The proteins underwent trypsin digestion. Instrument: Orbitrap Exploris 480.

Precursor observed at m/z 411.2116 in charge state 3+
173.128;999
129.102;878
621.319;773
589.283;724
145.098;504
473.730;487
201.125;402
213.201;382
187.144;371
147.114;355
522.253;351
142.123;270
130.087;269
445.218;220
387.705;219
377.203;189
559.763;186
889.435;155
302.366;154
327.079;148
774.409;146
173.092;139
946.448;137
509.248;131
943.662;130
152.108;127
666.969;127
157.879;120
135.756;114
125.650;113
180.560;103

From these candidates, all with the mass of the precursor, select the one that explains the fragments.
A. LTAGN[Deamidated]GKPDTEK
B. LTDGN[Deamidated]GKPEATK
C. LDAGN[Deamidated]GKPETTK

Answer: A, LTAGN[Deamidated]GKPDTEK. How many b and y ions match? 11 for A, 3 for B and 2 for C.

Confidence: 99%
Explained peaks: 129.102 is y_1-18, 130.087 is y_1-17, 147.114 is y_1, 187.144 is a_2, 377.203 is y_3, 387.705 is y_7^2+, 445.218 is y_8^2+, 473.730 is y_9^2+, 509.248 is y_10^2+, 559.763 is y_11^2+, 589.283 is y_5, 774.409 is y_7, 889.435 is y_8, 946.448 is y_9